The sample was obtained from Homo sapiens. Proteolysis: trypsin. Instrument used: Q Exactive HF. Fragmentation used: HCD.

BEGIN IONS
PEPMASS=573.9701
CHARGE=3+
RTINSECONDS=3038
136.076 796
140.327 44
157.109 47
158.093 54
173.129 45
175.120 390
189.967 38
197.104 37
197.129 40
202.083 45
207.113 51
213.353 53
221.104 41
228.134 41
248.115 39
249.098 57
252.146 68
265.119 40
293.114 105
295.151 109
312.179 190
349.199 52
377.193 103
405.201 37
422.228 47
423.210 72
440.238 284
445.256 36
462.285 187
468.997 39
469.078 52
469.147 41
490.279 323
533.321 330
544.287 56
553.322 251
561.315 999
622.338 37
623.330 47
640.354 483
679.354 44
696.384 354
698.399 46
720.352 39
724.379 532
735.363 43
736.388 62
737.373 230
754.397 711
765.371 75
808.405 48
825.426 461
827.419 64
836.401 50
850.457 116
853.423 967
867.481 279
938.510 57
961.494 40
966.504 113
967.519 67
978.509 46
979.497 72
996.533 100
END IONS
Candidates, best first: {"RGYIAYELNSLQHR": 0.99}
Monoisotopic mass: 1718.8853 Da
Error: +1.9 ppm
Matched intensity: 89%
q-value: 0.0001
Protein's organism: Homo sapiens
Neutral mass: 1718.888 Da
Residues the ladder does not order: R1-Y3
Labelled peaks:
mz,ion
136.076,immonium Y
157.109,y1-H2O+
158.093,y1-NH3+
175.120,y1+
197.104,b2-NH3+
202.083,internal NS
228.134,internal LN
265.119,internal YE-CO
293.114,internal YE
295.151,y2-NH3+
312.179,y2+
349.199,a3+
377.193,b3+
422.228,y3-H2O+
423.210,y3-NH3+
440.238,y3+
462.285,a4+
490.279,b4+
533.321,a5+
544.287,b5-NH3+
553.322,y4+
561.315,b5+
622.338,y5-H2O+
623.330,y5-NH3+
640.354,y5+
696.384,a6+
724.379,b6+
736.388,y6-H2O+
737.373,y6-NH3+
754.397,y6+
825.426,a7+
836.401,b7-NH3+
850.457,y7-NH3+
853.423,b7+
867.481,y7+
938.510,a8+
966.504,b8+
978.509,y8-H2O+
979.497,y8-NH3+
996.533,y8+